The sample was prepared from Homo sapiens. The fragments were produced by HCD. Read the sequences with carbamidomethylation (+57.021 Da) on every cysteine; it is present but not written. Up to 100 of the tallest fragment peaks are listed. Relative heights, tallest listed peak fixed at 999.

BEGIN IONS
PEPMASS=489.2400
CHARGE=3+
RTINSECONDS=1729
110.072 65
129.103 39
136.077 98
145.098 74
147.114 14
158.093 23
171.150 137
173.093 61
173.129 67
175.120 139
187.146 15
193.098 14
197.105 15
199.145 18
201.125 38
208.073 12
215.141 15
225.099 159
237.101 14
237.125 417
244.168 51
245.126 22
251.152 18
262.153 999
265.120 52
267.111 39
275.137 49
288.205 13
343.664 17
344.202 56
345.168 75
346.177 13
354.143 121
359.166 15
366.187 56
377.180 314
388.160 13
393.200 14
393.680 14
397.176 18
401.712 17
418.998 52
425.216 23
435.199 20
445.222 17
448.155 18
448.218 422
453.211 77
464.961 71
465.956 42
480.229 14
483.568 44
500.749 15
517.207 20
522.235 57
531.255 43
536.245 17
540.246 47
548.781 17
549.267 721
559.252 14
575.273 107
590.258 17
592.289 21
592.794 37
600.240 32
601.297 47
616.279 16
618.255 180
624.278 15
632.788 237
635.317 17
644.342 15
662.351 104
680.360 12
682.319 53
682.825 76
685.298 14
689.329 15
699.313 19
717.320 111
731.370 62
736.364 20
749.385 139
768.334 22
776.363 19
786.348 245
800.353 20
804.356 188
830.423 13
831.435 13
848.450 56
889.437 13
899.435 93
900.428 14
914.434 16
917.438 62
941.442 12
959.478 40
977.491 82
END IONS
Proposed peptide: TYSHEVSLTADSR, probability 99%
Modified residues: none
Precursor error: +9.3 ppm
Intensity explained: 79%
Backbone bonds with an ion: 11 of 12
Order not fixed by the main ion series: S3-H4
Peak assignments: {"y1": 175.120, "y2": 262.153, "y3": 377.180, "y4": 448.218, "y5": 549.267, "y5^2+": 275.137, "y6": 662.351, "y7": 749.385, "y8": 848.450, "y9": 977.491, "y11^2+": 601.297, "y12^2+": 682.825, "b2": 265.120, "b5": 618.255, "b6": 717.320, "b6^2+": 359.166, "b7": 804.356, "b8": 917.438, "y1-NH3": 158.093, "y2-NH3": 245.126, "y5-H2O": 531.255, "y6-H2O": 644.342, "y7-H2O": 731.370, "y7-H2O^2+": 366.187, "y8-NH3": 831.435, "y9-H2O": 959.478, "y10-H2O^2+": 548.781, "y11-H2O^2+": 592.289, "b5-H2O": 600.240, "b6-H2O": 699.313, "b7-H2O": 786.348, "b7-H2O^2+": 393.680, "b8-H2O": 899.435, "b9-H2O^2+": 500.749, "a2": 237.125, "a5": 590.258, "a6": 689.329, "a7": 776.363, "precursor-NH3^3+": 483.568, "int. TA-CO": 145.098, "int. TA": 173.093, "int. SL-CO": 173.129, "int. LT-CO": 187.146, "int. SH-CO": 197.105, "int. SL": 201.125, "int. LT": 215.141, "int. SH": 225.099, "int. HE": 267.111, "int. SHE": 354.143, "int. SHEV": 453.211, "int. YSHE": 517.207, "Imm-H": 110.072, "Imm-Y": 136.077}